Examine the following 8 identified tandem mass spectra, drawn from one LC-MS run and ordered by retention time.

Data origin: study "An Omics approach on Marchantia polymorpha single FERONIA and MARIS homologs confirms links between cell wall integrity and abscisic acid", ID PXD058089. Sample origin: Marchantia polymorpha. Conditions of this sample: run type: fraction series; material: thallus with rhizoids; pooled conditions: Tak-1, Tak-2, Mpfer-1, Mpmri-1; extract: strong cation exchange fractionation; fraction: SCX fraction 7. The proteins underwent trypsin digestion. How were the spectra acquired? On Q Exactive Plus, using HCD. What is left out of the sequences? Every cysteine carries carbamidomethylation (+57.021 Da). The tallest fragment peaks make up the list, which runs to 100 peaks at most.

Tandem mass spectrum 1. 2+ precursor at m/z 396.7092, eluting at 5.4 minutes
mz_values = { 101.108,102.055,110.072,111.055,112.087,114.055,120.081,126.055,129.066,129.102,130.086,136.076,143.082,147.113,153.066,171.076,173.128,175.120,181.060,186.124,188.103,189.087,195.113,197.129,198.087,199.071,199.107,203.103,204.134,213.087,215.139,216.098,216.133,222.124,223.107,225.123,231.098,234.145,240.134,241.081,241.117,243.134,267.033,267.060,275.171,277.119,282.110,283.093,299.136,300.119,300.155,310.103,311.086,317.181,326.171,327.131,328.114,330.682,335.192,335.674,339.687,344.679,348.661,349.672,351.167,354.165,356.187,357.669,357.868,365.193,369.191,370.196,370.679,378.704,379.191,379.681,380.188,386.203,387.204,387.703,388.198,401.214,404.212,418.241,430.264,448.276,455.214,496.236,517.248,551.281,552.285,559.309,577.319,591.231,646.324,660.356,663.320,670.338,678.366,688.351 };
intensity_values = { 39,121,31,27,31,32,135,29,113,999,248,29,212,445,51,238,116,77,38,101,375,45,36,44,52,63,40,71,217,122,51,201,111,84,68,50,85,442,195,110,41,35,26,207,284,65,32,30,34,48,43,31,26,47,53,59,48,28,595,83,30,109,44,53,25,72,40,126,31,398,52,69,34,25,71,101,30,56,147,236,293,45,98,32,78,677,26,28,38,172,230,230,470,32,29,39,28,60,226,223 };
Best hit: NTELTSK
Confidence in the match: 99%
Runners-up: none
Mass error: +1.7 ppm
Fragment matches: {"y1": 147.113, "y2": 234.145, "y3": 335.192, "y4": 448.276, "y5": 577.319, "y6": 678.366, "y6++": 339.687, "b2": 216.098, "y1-H2O": 129.102, "y1-NH3": 130.086, "y2-H2O": 216.133, "y3-H2O": 317.181, "y4-H2O": 430.264, "y5-H2O": 559.309, "y6-H2O": 660.356, "y6-H2O++": 330.682, "b2-H2O": 198.087, "b2-NH3": 199.071, "b3-H2O": 327.131, "b3-NH3": 328.114, "a2": 188.103, "precursor-H2O++": 387.703, "precursor-NH3++": 388.198, "int(TS-H2O)": 171.076, "int(TS)": 189.087, "int(LT-H2O)": 197.129, "int(TE-CO)": 203.103, "int(TE-H2O)": 213.087, "int(LT)": 215.139, "int(EL-H2O)": 225.123, "int(TE)": 231.098, "int(EL)": 243.134, "immonium K": 101.108, "immonium E": 102.055}

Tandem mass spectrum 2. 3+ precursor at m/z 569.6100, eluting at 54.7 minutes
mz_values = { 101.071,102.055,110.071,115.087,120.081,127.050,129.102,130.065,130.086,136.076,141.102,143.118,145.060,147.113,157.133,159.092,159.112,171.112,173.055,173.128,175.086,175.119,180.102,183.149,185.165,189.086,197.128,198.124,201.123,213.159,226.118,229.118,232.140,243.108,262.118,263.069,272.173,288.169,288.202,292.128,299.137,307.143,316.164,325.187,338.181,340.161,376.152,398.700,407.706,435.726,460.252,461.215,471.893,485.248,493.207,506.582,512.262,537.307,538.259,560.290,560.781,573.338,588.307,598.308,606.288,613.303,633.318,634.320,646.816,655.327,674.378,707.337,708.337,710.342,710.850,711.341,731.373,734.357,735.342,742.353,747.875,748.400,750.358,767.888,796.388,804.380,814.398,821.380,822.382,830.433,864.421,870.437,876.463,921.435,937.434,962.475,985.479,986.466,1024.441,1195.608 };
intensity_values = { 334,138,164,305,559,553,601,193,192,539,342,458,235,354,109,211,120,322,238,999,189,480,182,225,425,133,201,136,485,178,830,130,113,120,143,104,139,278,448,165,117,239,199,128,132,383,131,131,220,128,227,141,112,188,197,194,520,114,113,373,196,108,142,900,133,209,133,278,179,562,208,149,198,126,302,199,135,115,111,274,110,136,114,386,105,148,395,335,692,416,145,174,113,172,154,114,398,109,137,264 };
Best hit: GDPQNPIDKEQFYR
Confidence in the match: 99%
Runners-up: none
Mass error: +1.3 ppm
Fragment matches: {"y1": 175.119, "y2": 338.181, "y3": 485.248, "y4": 613.303, "y5": 742.353, "y6": 870.437, "y6++": 435.726, "y7": 985.479, "y9": 1195.608, "y9++": 598.308, "y10++": 655.327, "y12++": 767.888, "y12+++": 512.262, "b2": 173.055, "y10-NH3++": 646.816, "y11-H2O++": 710.342, "y11-NH3++": 710.850, "a2": 145.060, "int(NPI)": 325.187, "int(PQN)": 340.161, "immonium Q": 101.071, "immonium E": 102.055, "immonium F": 120.081, "immonium Y": 136.076}

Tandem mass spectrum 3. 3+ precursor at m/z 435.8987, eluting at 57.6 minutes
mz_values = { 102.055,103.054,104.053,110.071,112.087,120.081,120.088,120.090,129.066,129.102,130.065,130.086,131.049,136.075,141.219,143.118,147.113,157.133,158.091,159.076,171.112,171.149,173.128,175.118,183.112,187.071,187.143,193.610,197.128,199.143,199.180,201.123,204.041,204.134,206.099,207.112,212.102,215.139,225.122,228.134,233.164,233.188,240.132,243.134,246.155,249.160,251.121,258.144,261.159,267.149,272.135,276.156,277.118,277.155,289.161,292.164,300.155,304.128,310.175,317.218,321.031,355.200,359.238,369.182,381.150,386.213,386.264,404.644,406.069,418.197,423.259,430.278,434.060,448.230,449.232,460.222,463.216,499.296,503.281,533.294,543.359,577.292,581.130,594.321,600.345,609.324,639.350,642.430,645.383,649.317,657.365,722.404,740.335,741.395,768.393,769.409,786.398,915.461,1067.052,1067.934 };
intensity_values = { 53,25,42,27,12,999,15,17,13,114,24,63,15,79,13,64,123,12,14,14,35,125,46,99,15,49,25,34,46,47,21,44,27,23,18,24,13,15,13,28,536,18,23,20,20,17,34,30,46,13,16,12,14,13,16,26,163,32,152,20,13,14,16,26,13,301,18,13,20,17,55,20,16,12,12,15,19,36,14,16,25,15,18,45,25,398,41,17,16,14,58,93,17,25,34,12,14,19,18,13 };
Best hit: VVSSFEGTLPNR
Confidence in the match: 99%
Runners-up: none
Mass error: +1.4 ppm
Fragment matches: {"y1": 175.118, "y2": 289.161, "y3": 386.213, "y3++": 193.610, "y4": 499.296, "y5": 600.345, "y6": 657.365, "b2": 199.143, "b6": 649.317, "y1-NH3": 158.091, "y2-NH3": 272.135, "y5-NH3++": 292.164, "y6-H2O": 639.350, "y7-H2O": 768.393, "y8-H2O": 915.461, "b4-H2O": 355.200, "a2": 171.149, "immonium E": 102.055, "immonium R-NH3": 112.087, "immonium F": 120.081}

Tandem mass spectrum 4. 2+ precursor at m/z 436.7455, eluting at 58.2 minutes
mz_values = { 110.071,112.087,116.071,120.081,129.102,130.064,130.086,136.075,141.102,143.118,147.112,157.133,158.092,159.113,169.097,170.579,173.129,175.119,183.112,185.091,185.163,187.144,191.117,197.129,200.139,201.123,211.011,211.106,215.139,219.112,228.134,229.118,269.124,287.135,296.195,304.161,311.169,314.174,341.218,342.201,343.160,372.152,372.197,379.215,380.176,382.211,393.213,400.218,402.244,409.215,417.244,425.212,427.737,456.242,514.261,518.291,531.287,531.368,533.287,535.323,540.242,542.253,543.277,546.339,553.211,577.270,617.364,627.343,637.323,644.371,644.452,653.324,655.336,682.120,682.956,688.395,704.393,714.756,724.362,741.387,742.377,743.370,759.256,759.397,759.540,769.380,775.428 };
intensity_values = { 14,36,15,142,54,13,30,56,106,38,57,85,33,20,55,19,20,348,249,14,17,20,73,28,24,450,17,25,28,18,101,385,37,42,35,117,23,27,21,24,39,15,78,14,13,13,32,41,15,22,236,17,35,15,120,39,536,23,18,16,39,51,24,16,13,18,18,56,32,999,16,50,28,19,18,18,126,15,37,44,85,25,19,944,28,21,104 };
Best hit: LDLNLER
Confidence in the match: 99%
Runners-up: none
Mass error: +0.1 ppm
Fragment matches: {"y1": 175.119, "y2": 304.161, "y3": 417.244, "y4": 531.287, "y5": 644.371, "y6": 759.397, "b2": 229.118, "b3": 342.201, "b4": 456.242, "y1-NH3": 158.092, "y2-NH3": 287.135, "y3-NH3": 400.218, "y4-NH3": 514.261, "y5-NH3": 627.343, "y5-NH3++": 314.174, "y6-H2O": 741.387, "y6-NH3": 742.377, "b2-H2O": 211.106, "a2": 201.123, "precursor-H2O++": 427.737, "int(LN-CO)": 200.139, "int(LN)": 228.134, "int(LNL)": 341.218, "int(DLN)": 343.160, "immonium R-NH3": 112.087}

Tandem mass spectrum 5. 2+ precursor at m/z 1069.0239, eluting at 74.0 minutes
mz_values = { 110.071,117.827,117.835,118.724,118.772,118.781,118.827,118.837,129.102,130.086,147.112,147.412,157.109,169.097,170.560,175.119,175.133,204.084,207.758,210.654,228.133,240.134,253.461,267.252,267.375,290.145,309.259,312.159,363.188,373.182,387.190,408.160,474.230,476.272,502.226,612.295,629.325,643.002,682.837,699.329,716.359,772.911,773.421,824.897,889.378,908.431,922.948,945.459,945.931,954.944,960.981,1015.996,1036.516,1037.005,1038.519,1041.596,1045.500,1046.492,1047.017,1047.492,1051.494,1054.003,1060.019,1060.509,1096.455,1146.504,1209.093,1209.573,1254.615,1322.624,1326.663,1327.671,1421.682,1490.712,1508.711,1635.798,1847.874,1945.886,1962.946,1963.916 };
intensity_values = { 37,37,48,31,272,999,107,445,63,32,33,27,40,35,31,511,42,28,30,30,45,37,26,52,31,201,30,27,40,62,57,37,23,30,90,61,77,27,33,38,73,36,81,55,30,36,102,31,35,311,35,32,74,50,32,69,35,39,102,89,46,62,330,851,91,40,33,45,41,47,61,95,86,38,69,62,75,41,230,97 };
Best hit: RSEETYNSELLVSPIEDR
Confidence in the match: 90%
Runners-up: none
Mass error: -0.1 ppm
Fragment matches: {"y1": 175.119, "y2": 290.145, "y5": 629.325, "y6": 716.359, "y9": 1041.596, "y14": 1635.798, "b3": 373.182, "b4": 502.226, "b9": 1096.455, "b11": 1322.624, "b12": 1421.682, "b13": 1508.711, "b16": 1847.874, "b17": 1962.946, "y1-H2O": 157.109, "y5-NH3": 612.295, "y6-NH3": 699.329, "y17-NH3": 1963.916, "b13-H2O": 1490.712, "b17-NH3": 1945.886, "a4": 474.230, "precursor-H2O++": 1060.019, "precursor-NH3++": 1060.509}

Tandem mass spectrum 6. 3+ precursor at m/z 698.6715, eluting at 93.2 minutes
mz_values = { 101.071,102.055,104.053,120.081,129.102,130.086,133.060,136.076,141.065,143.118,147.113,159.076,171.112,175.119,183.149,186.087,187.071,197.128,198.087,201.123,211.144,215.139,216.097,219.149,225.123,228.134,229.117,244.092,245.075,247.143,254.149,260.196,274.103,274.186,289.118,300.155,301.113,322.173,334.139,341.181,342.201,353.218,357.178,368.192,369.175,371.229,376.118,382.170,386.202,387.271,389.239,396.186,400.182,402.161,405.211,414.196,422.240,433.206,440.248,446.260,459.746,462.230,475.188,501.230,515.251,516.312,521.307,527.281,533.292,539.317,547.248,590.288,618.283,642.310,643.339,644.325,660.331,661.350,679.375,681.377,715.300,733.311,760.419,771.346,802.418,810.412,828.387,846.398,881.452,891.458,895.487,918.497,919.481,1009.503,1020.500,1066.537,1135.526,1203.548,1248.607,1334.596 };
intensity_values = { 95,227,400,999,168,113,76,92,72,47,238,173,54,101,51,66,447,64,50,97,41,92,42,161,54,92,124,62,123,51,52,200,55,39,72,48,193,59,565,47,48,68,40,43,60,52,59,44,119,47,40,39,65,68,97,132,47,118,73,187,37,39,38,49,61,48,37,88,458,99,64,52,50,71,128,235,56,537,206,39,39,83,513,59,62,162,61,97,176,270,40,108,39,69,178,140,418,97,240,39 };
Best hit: GEFVGGADILDEMVQSGEIK
Confidence in the match: 99%
Runners-up: none
Mass error: -2.9 ppm
Fragment matches: {"y1": 147.113, "y2": 260.196, "y3": 389.239, "y4": 446.260, "y5": 533.292, "y6": 661.350, "y7": 760.419, "y8": 891.458, "y9": 1020.500, "y10": 1135.526, "y11": 1248.607, "b2": 187.071, "b3": 334.139, "b4": 433.206, "b6": 547.248, "b7": 618.283, "b8": 733.311, "b9": 846.398, "b12": 1203.548, "b13": 1334.596, "y1-H2O": 129.102, "y1-NH3": 130.086, "y3-H2O": 371.229, "y6-H2O": 643.339, "y6-NH3": 644.325, "y6-H2O++": 322.173, "b8-H2O": 715.300, "b9-H2O": 828.387, "a2": 159.076, "a4": 405.211, "a7": 590.288, "int(GGA)": 186.087, "int(QS-H2O)": 198.087, "int(DI-CO)": 201.123, "int(QS)": 216.097, "int(FV-CO)": 219.149, "int(VQ)": 228.134, "int(DI)": 229.117, "int(GAD)": 244.092, "int(DE)": 245.075, "int(FV)": 247.143, "int(SGE)": 274.103, "int(ADI)": 300.155, "int(GGAD)": 301.113, "int(DIL)": 342.201, "int(GADI)": 357.178, "int(DEM)": 376.118, "int(QSGE)": 402.161, "int(DEMV)": 475.188, "immonium Q": 101.071, "immonium E": 102.055, "immonium M": 104.053, "immonium F": 120.081}
Further peaks fit a co-eluting peptide: VSGPVVVAEGMGGAAMYELVR, 3+, precursor 698.02. Ions: y1 175.119, y2 274.186, b4 341.181, y3 387.271, b5 440.248, y4 516.312, b6 539.317, y5 679.375, y6 810.412, y7 881.452, b10 895.487, y10 1066.537

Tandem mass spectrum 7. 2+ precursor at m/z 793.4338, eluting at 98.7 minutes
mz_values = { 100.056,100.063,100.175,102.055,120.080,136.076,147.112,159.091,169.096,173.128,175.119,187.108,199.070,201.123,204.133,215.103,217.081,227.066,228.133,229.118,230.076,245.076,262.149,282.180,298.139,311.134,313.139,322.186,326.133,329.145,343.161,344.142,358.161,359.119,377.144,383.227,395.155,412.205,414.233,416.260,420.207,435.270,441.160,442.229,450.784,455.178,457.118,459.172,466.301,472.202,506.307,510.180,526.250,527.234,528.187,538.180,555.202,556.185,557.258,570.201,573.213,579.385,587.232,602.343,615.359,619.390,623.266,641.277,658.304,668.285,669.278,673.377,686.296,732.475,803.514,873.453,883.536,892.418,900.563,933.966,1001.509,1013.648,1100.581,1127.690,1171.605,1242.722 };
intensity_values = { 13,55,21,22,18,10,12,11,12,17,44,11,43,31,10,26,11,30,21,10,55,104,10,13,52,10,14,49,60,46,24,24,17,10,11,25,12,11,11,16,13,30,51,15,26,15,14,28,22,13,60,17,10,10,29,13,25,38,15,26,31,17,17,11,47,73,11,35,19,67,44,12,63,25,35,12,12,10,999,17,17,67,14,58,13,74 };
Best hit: EDVDNLPAILAIFR
Confidence in the match: 99%
Runners-up: none
Mass error: +1.2 ppm
Fragment matches: {"y1": 175.119, "y2": 322.186, "y3": 435.270, "y4": 506.307, "y5": 619.390, "y6": 732.475, "y7": 803.514, "y8": 900.563, "y8++": 450.784, "y9": 1013.648, "y10": 1127.690, "y11": 1242.722, "b2": 245.076, "b3": 344.142, "b4": 459.172, "b5": 573.213, "b6": 686.296, "y8-NH3": 883.536, "b2-H2O": 227.066, "b3-H2O": 326.133, "b4-H2O": 441.160, "b5-H2O": 555.202, "b5-NH3": 556.185, "b6-H2O": 668.285, "a1": 102.055, "a2": 217.081, "a6": 658.304, "int(PA)": 169.096, "int(DV-CO)": 187.108, "int(DV)": 215.103, "int(NL)": 228.133, "int(DN)": 230.076, "int(LPA)": 282.180, "int(VDN)": 329.145, "int(DNL)": 343.161, "int(VDNL)": 442.229, "int(PAILA)": 466.301, "int(PAILAI)": 579.385, "immonium F": 120.080}
Further peaks fit a co-eluting peptide: TVISIPNGPSELAVQEAAWGLAR, 3+, precursor 793.76. Ions: b2 201.123, y4 416.260, y5 602.343, y6 673.377, y8 873.453, y9 1001.509, y10 1100.581

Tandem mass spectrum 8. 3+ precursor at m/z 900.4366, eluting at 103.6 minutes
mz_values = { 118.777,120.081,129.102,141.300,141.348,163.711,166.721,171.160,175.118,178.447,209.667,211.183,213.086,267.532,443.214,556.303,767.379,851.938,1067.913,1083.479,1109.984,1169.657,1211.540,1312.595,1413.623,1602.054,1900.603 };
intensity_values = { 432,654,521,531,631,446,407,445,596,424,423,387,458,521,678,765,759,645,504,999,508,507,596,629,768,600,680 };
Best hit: IAEELIFGAENVTTGASNDFMQVSR
Confidence in the match: 90%
Runners-up: none
Mass error: -1.1 ppm
Fragment matches: {"y1": 175.118, "y6": 767.379, "y9": 1083.479, "y11": 1211.540, "y12": 1312.595, "y13": 1413.623, "b4": 443.214, "b5": 556.303, "immonium F": 120.081}